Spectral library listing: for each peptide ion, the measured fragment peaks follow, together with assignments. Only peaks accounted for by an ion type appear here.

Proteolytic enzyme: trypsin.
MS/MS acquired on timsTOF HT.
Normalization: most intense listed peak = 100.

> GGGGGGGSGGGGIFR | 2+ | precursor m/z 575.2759
286.118	7	b5
322.186	11	y2
325.124	9	b6-H2O
375.699	5	y8++
382.148	20	b7-H2O
404.210	5	y9++
423.720	8	y10-H2O++
452.228	10	y11-H2O++
461.227	19	y11++
469.174	12	b8-H2O
487.188	13	b8
492.291	7	y4
518.253	21	y13++
526.201	5	b9-H2O
549.319	18	y5
583.222	5	b10-H2O
606.339	21	y6
663.358	94	y7
750.390	63	y8
789.396	13	y9-H2O
807.414	51	y9
864.431	72	y10
921.451	43	y11
960.463	9	y12-H2O
978.479	21	y12
1017.490	23	y13-H2O
1092.518	16	y14
1149.546	100	precursor
Confidence: confident